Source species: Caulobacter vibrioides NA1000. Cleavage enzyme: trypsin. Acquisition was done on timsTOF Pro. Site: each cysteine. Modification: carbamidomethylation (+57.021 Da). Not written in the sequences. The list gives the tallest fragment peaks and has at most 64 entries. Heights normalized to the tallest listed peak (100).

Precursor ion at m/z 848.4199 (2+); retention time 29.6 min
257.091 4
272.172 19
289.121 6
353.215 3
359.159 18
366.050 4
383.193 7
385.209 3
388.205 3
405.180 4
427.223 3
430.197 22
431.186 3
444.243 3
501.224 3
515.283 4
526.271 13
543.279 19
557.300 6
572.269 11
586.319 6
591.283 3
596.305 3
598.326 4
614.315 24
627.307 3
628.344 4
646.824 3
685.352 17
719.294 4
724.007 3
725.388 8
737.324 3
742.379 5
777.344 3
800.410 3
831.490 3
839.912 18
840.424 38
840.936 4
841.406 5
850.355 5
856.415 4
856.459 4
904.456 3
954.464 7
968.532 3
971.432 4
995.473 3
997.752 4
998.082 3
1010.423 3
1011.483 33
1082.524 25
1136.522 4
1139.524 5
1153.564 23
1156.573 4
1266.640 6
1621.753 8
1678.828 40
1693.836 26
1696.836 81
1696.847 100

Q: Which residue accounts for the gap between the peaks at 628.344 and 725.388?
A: Between the peaks lies a gap of 97.044, matching proline (P), for which the residue mass is 97.053.

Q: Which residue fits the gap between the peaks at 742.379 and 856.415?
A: The difference is 114.036, which corresponds to asparagine (N), residue mass 114.043.

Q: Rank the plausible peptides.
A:
1) AASEALAAGNDPAGLDPR [high, 99%]

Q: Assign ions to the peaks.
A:
mz,ion
272.172,y2
359.159,b4
383.193,internal-GLDP
385.209,internal-EALA
430.197,b5
515.283,a6
543.279,b6
557.300,y5
586.319,a7
596.305,b7-H2O
614.315,b7
628.344,y6
685.352,b8
725.388,y7
742.379,b9
839.912,precursor-NH3 2+
840.424,y8
856.415,b10
954.464,y9
971.432,b11
1011.483,y10
1082.524,y11
1136.522,y12-NH3
1139.524,b13
1153.564,y12
1266.640,y13

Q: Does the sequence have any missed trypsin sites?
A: No missed cleavages.

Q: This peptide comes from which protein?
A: Phosphatidylglycerophosphate synthase (CCNA_01217, A0A0H3C8X4), residues 95 to 112.

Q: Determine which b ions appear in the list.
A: b4, b5, b6, b7, b8, b9, b10, b11 and b13.

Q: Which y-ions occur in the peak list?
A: y2, y5, y6, y7, y8, y9, y10, y11, y12 and y13.